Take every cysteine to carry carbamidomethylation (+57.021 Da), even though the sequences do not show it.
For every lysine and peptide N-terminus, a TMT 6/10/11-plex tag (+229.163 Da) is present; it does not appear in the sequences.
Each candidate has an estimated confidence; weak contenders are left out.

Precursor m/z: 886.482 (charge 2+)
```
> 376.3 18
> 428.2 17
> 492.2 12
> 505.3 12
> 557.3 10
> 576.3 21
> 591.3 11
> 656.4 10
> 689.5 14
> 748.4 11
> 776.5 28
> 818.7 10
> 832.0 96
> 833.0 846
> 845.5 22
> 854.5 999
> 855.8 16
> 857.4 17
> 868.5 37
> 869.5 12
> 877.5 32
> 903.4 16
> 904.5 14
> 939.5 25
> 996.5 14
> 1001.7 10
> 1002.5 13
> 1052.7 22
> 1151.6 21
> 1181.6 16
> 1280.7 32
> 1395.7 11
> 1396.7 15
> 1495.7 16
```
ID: M[+15.9949]DEVLYSIAEK - very strong, 99%
PTMs: oxidation on M1 | Explained intensity: 11% | Cleavages seen: 9 of 10 | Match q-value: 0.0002 | Protein match: Thioredoxin-like protein 4A (TXNL4A, P83876) | Residues: 41-51 | Residues whose order the peaks leave open: M1-D2
Interpreted peaks: y9 1280.7 | precursor-H2O++ 877.5 | y5 776.5 | y6 939.5 | y7 1052.7 | y8 1151.6 | y3 576.3 | y1 376.3 | b10 1396.7 | y4 689.5 | b6 996.5 | b2 492.2 | y2 505.3

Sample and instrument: Sample from Homo sapiens. Sample details: run type: fraction series; strain: Jurkat; material: cells; health: T-cell acute lymphoblastic leukemia cell line; time: 4 hours; tmt channels: vehicle (DMSO) x3, ALV1 1 µM, ALV2 1 µM; fraction: 1. Digestion protease: trypsin. Spectra from Orbitrap Fusion Lumos, fragmentation method CID. MS2 resolution: low (0.5 m/z tolerance).